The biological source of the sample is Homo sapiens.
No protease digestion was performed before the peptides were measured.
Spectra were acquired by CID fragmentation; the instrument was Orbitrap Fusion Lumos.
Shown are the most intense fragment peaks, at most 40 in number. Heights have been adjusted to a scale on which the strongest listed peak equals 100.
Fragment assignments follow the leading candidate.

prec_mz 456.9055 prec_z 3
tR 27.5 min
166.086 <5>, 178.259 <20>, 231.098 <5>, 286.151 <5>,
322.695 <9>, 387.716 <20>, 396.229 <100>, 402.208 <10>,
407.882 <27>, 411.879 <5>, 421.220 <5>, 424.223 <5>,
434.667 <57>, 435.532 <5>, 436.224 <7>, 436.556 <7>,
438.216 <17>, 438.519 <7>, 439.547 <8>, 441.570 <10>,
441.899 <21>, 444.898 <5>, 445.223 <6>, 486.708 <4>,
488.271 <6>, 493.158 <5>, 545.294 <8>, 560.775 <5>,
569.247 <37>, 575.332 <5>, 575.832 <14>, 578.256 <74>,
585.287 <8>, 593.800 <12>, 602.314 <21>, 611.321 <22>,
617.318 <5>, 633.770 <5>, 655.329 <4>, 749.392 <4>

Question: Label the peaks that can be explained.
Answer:
* 166.086 = y1
* 286.151 = b2
* 387.716 = y6-NH3(2+)
* 396.229 = y6(2+)
* 421.220 = a3
* 424.223 = b6(2+)
* 488.271 = b7(2+)
* 545.294 = b8(2+)
* 578.256 = b4
* 593.800 = b9-NH3(2+)
* 602.314 = b9(2+)

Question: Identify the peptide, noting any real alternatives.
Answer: REYELRKNNF (prob. 99%)

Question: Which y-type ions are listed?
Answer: y1 and y6.

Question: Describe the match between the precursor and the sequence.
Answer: The calculated m/z equals 456.9055; accordingly, the error equals +0.1 ppm.

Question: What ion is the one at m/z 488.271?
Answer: The ion at m/z 488.271 is b7(2+), corresponding to the first 7 residues (REYELRK), charge 2+.

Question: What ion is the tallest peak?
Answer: Identity of m/z 396.229: y6(2+) - the last 6 residues (LRKNNF), charge 2+.